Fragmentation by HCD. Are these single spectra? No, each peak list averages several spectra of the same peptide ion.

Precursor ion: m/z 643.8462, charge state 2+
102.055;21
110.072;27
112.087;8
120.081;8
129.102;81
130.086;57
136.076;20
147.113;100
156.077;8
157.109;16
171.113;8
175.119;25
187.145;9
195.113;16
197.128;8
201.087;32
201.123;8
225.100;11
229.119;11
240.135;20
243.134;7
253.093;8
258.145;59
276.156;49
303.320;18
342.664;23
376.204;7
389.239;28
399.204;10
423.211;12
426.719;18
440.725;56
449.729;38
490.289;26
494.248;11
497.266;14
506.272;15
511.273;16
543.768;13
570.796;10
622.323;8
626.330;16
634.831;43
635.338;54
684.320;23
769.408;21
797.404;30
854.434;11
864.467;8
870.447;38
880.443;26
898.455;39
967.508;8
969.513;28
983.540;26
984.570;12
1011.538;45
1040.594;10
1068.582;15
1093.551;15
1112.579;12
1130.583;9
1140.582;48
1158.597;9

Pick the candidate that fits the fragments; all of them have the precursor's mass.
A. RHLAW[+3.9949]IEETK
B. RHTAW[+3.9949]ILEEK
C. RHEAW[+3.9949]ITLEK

Selected: C, RHEAW[+3.9949]ITLEK. Matched b and y ions per candidate: 7 for A, 9 for B and 18 for C.

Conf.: high
Fragment annotation: 102.055 immonium E, 110.072 immonium H, 112.087 immonium R-NH3, 129.102 y1-H2O, 130.086 y1-NH3, 147.113 y1, 201.087 int(EA), 243.134 int(LE), 258.145 y2-H2O, 276.156 y2, 342.664 b5++, 389.239 y3, 399.204 b6++, 423.211 b3, 440.725 b7-H2O++, 449.729 b7++, 490.289 y4, 494.248 b4, 497.266 y8++, 506.272 b8++, 570.796 b9++, 635.338 precursor-NH3++, 684.320 b5, 769.408 a6, 797.404 b6, 870.447 a7, 880.443 b7-H2O, 898.455 b7, 983.540 a8, 1011.538 b8, 1112.579 y9-H2O, 1130.583 y9, 1140.582 b9